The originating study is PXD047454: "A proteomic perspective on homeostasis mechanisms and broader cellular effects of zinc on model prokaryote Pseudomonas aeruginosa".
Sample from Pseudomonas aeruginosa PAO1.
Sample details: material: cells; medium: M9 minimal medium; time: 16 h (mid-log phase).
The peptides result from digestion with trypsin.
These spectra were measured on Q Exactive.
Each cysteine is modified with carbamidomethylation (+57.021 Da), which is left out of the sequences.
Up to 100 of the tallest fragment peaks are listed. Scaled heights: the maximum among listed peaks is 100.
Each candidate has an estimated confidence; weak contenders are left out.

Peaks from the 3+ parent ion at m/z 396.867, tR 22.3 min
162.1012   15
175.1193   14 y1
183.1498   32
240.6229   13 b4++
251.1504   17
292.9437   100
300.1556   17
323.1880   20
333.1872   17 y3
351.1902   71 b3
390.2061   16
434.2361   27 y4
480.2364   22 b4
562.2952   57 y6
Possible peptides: {"RGHEFGATTGR": "firm, 99%"}
Modified residues: none
Calculated mass: 1187.5796 Da
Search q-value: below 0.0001
Protein match: Adenylosuccinate synthetase (purA, Q9HUM6)
Observed mass: 1187.579 Da
Residues whose order the peaks leave open: R1-H3, G6-A7, T9-G10